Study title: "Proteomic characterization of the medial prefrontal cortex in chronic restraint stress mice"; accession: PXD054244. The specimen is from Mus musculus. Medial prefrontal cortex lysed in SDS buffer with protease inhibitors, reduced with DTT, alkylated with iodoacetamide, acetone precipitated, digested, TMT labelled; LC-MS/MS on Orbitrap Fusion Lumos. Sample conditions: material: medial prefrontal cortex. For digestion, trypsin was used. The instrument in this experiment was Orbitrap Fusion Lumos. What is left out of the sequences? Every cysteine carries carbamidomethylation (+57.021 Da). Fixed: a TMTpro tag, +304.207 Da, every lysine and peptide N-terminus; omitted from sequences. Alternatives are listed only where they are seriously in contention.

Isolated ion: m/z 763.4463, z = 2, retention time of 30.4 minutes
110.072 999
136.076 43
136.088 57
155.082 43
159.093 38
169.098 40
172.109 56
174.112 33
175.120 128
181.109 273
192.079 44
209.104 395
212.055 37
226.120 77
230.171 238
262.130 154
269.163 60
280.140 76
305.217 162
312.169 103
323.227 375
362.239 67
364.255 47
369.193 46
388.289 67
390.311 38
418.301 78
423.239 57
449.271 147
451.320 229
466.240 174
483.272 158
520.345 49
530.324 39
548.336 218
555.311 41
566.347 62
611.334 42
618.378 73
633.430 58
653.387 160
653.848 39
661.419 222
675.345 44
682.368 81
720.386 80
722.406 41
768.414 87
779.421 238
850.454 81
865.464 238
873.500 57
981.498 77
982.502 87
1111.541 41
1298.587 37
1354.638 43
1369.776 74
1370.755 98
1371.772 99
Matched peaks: y1 +K 451.320, y2 +D 566.347, y3 +S 653.387, y4 +D 768.414, y5 +P 865.464, b3 +RSL 661.419, b5 +PD 873.500, y2-H2O 548.336, a2 520.345, a3 633.430, cleaved tag 305.217
Interpretation: RSLPDSDK (confidence 80%) / GSVLPNSDK with an M+1 precursor (confidence 15%)
The fragments do not clearly separate these candidates.
Apparently also in the isolation window: HAAYSVGWEMAPAGAPGPGR (3+), giving y1 175.120, y8 682.368, y9 779.421, y10 850.454, y11 981.498